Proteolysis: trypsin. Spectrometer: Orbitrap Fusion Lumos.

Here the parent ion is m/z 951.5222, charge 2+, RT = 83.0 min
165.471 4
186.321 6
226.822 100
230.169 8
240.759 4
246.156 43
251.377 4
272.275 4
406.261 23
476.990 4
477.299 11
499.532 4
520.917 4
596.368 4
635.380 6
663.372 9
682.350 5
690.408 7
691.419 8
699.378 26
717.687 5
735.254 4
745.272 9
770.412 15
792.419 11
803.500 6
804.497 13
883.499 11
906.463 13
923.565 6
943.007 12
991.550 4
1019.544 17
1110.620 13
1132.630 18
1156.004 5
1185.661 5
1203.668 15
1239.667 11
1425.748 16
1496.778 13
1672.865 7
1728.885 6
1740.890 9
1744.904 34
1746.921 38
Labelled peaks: 246.156 is y(2) | 699.378 is y(6) | 770.412 is y(7) | 883.499 is y(8) | 1110.620 is y(10) | 1239.667 is y(11) | 1425.748 is y(12) | 1496.778 is y(13) | 406.261 is b(1) | 477.299 is b(2) | 663.372 is b(3) | 792.419 is b(4) | 906.463 is b(5) | 1019.544 is b(6) | 1132.630 is b(7) | 1203.668 is b(8) | 682.350 is y(6)-NH3 | 1185.661 is b(8)-H2O | 635.380 is a(3) | 991.550 is a(6) | 943.007 is precursor-NH3++
Top candidate: [TMTpro]-TAWENIIAPQLDAR
Reliability: almost certain
PTMs: a TMTpro tag on the N-terminus | Chemical formula: C79[13C]7H137N21[15N]2O25 | Monoisotopic mass: 1901.0332 Da | Error: -1.7 ppm | Explained intensity: 49% | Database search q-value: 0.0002 | Measured neutral mass: 1901.030 Da